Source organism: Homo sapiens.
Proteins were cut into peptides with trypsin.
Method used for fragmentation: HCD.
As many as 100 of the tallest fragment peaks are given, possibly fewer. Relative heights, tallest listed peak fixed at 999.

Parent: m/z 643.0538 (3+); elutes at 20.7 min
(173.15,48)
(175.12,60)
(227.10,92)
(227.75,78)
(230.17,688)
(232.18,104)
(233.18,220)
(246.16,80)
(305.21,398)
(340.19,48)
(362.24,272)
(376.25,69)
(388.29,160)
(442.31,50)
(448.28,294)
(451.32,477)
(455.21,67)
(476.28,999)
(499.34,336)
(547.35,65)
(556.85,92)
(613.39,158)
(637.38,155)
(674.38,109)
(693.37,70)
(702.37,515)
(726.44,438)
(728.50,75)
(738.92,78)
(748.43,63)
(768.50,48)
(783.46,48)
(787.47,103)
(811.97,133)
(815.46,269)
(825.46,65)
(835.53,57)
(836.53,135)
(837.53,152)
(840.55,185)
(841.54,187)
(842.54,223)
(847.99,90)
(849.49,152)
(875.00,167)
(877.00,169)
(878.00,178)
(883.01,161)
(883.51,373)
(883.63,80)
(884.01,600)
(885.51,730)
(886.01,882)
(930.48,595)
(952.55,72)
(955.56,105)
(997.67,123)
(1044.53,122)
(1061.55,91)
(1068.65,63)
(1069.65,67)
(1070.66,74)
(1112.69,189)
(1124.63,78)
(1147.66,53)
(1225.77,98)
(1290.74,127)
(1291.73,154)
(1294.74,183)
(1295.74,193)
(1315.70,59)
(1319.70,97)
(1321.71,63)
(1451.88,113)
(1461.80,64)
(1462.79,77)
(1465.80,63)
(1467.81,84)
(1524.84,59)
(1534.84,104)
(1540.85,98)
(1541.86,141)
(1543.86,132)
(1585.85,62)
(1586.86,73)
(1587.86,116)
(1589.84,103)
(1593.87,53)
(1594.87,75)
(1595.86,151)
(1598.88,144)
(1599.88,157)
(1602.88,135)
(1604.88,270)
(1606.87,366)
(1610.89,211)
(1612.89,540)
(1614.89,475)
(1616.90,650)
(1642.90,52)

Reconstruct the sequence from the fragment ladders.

The neutral mass of the precursor (m/z 643.0538, 3+) is 1926.140 Da.

Reading from the C-terminal end, the y series starts at water plus a proton (19.018):
y1 451.32: +432.30 = K(+304.21)
y2 883.63: +432.31 = K(+304.21)
y3 997.67: +114.04 = N
y4 1112.69: +115.02 = D
y5 1225.77: +113.08 = L/I
y7 1451.88: +226.11 = a gap, perhaps E + P
Spacing between the final y ion and MH+: 475.27 = a gap, perhaps G + N, after taking off the terminal +304.21

b series (read from the N-terminus; start 1.007, a proton):
b1 362.24: +361.23 = G with the terminal +304.21
b2 476.28: +114.04 = N
b4 702.37: +226.09 = a gap, perhaps E + P
b5 815.46: +113.09 = L/I
b6 930.48: +115.02 = D
b7 1044.53: +114.05 = N
Last b ion to MH+ minus water: 864.61 = perhaps K(+304.21) + K(+304.21)

These singly charged ions give only part of the sequence: [TMTpro]-GN[226.09]LDNK[TMTpro]K[TMTpro]. Mass does not tell L from I, so L stands for either.

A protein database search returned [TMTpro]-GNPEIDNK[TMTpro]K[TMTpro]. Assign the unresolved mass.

226.09 Da is PE, whose residues add up to 226.095.
Peptide mass: 1926.136 Da (calculated).

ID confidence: 99%
Interpreted peaks: 451.32 (y1), 883.63 (y2), 442.31 (y2 2+), 997.67 (y3), 499.34 (y3 2+), 1112.69 (y4), 556.85 (y4 2+), 1225.77 (y5), 613.39 (y5 2+), 1451.88 (y7), 726.44 (y7 2+), 783.46 (y8 2+), 362.24 (b1), 476.28 (b2), 702.37 (b4), 815.46 (b5), 930.48 (b6), 1044.53 (b7), 738.92 (b8 2+), 448.28 (a2), 674.38 (a4), 787.47 (a5), 637.38 (precursor-NH3 3+), 340.19 (internal PEI), 455.21 (internal PEID), 305.21 (whole tag)